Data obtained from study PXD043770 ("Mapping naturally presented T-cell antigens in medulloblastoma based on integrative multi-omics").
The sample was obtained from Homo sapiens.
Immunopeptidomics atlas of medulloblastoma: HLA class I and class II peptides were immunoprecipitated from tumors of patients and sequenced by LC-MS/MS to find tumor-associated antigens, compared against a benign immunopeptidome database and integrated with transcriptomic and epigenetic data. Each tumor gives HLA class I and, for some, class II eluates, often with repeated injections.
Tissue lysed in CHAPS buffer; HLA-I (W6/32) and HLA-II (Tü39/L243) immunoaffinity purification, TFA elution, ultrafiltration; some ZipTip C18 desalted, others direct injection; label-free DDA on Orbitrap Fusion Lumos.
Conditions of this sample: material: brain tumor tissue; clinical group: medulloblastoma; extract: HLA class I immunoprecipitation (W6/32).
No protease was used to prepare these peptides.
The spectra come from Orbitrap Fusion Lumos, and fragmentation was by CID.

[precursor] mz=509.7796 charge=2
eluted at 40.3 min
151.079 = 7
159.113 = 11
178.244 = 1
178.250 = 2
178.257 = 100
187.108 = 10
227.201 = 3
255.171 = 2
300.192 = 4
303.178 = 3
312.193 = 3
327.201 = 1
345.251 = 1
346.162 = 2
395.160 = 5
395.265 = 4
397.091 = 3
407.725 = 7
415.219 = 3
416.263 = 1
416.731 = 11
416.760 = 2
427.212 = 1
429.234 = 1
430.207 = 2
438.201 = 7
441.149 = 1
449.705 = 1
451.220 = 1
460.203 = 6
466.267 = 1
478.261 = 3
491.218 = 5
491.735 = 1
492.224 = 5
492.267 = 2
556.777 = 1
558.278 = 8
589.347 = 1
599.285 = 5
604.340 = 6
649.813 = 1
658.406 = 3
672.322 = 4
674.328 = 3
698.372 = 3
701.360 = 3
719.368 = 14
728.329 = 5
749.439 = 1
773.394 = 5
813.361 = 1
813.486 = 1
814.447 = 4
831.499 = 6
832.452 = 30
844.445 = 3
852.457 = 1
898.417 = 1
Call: SVLDTSLQR (0.99)
Modified residues: none
Elemental formula: C42H75N13O16
Matched intensity: 34%
Backbone bonds with an ion: 7 of 8
Protein: SH3 and multiple ankyrin repeat domains protein 3 (SHANK3, Q9BYB0)
Organism: Homo sapiens
Order not shown by the fragments: T5-S6
Annotated peaks:
a2	159.113
b2	187.108
b3	300.192
y2	303.178
y7-H2O 2+	407.725
b4	415.219
y3	416.263
y7 2+	416.731
int VLDT	429.234
y8 2+	466.267
y5	604.340
b7-H2O	698.372
y6-H2O	701.360
y6	719.368
y7-H2O	814.447
y7	832.452
b8	844.445